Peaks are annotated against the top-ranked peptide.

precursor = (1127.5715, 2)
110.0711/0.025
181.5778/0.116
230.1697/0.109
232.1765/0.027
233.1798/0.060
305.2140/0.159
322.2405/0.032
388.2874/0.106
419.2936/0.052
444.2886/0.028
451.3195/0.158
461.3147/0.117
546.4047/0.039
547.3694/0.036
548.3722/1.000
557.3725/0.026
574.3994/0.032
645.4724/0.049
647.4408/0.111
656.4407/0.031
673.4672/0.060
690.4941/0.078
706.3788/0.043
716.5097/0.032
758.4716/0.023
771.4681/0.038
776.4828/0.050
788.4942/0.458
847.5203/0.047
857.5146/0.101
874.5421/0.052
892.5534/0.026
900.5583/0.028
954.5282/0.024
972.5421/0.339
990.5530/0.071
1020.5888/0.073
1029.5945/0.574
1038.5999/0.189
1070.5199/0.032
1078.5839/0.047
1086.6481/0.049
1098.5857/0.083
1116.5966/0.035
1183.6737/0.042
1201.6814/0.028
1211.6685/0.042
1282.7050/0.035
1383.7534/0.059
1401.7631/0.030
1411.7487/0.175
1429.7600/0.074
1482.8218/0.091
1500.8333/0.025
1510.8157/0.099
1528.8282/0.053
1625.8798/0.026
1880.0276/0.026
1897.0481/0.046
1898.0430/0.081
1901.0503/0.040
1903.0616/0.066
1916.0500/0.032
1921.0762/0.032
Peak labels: 305.21 (whole tag); 451.32 (y1); 461.31 (b1); 546.40 (a2); 548.37 (y2); 557.37 (b2-NH3); 574.40 (b2); 645.47 (a3); 647.44 (y3); 656.44 (b3-NH3); 673.47 (b3); 758.47 (y4-H2O); 771.47 (b4-NH3); 776.48 (y4); 788.49 (b4); 847.52 (y5); 857.51 (b5-H3PO4); 972.54 (b6-H3PO4); 1070.52 (b6); 1078.58 (precursor-H3PO4(2+)); 1086.65 (y8-H3PO4); 1201.68 (y9-H3PO4)
Sequence: [TMTpro]-RLVDS[Phospho]DGS[Phospho]LAEVPK[TMTpro] (confidence 0.99)
PTMs: a TMTpro tag on the N-terminus, phosphorylation on S5, phosphorylation on S8 and a TMTpro tag on K14 | Chemical formula: C79[13C]14H160N20[15N]4O35P2 | Precursor error: -0.9 ppm | Matched intensity: 50% | Bonds covered: 10 of 13 | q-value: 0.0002 | Protein: Metalloreductase STEAP3 (Steap3, Q8CI59) | Order not fixed by the main ion series: S5-D6, G7-L9

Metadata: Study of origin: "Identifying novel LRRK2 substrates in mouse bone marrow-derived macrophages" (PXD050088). The sample analysed here came from Mus musculus. Experimental condition: material: bone marrow-derived macrophages. Digested with trypsin. For these measurements the instrument was Orbitrap Eclipse and fragmentation was done by HCD.